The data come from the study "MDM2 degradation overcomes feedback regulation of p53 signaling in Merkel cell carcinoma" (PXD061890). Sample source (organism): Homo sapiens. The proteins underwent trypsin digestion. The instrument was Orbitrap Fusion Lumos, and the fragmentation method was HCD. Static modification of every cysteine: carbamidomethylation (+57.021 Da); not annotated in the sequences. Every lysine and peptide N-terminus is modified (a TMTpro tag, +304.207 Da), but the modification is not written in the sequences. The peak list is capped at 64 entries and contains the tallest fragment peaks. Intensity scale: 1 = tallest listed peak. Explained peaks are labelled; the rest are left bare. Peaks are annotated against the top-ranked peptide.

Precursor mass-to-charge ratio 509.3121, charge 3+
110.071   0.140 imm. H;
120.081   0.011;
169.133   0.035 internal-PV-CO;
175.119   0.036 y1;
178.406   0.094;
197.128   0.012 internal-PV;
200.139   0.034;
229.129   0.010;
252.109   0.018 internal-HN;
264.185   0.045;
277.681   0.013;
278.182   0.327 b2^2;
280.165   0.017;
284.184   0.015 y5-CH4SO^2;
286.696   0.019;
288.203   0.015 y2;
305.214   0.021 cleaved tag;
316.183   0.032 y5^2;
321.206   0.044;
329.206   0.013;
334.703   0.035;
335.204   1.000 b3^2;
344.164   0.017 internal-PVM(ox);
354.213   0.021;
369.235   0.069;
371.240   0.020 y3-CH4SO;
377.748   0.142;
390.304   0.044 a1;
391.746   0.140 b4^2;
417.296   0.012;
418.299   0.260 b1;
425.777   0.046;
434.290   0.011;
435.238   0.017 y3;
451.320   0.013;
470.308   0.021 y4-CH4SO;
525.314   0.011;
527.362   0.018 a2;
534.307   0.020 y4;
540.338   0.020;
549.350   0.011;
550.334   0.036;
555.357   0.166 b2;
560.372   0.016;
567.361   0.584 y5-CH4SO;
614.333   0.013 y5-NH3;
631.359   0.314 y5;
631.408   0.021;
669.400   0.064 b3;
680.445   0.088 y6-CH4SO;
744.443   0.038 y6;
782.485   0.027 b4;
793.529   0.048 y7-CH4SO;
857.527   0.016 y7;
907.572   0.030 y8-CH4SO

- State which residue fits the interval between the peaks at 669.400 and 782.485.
  Gap 113.085: leucine or isoleucine (L/I), residue mass 113.084.

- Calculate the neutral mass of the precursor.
  The neutral mass is 1524.914 Da, from (m/z − 1.00728) × 3.

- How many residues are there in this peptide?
  Number of residues: 10.

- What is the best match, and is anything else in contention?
  #1 IHNLIPVM(ox)LR (0.99)

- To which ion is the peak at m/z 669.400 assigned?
  That's b3 at m/z 669.400, in other words the first 3 residues (IHN), charge 1+.

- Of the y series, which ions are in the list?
  y1, y2, y3, y4, y5, y6 and y7.

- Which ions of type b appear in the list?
  b1, b2, b3 and b4.